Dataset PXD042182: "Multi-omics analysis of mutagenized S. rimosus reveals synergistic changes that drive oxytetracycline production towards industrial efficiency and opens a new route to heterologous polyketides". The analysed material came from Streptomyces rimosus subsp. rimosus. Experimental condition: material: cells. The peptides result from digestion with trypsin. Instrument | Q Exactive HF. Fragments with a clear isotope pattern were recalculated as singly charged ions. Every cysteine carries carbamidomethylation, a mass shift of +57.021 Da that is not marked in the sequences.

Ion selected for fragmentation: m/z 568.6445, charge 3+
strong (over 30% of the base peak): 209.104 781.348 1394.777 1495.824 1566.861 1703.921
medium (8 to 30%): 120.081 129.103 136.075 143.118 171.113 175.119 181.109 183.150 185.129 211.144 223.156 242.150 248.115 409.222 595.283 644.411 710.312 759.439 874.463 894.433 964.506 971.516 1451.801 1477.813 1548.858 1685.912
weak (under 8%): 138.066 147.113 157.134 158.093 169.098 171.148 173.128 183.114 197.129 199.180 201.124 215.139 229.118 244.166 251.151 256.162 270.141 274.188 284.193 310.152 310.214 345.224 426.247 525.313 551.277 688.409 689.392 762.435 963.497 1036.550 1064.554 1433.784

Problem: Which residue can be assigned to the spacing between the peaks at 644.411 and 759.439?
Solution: They sit 115.028 apart, and that matches aspartate (D) (residue mass 115.027).

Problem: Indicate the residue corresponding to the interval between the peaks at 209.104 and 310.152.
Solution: A gap of 101.048 fits threonine (T), residue mass 101.048.

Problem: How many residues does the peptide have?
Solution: 16 residues long.

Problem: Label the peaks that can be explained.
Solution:
175.119: y1 +R
345.224: y3 +GL
644.411: y6 +VLS
759.439: y7 +D
874.463: y8 +D
971.516: y9 +P
1394.777: y13
1495.824: y14 +T
1566.861: y15 +A
209.104: b2 +HA
310.152: b3 +T
158.093: y1-NH3
1477.813: y14-H2O
1548.858: y15-H2O
181.109: a2
1703.921: precursor
143.118: internal AV-CO
169.098: internal PA
171.113: internal AV
173.128: internal LS-CO
183.114: internal LS-H2O
201.124: internal LS

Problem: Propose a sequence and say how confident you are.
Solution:
1. HATPAVRPDDVLSGLR [confident]

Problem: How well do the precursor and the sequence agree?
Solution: Calculation gives m/z 568.6444, hence an error of +0.1 ppm.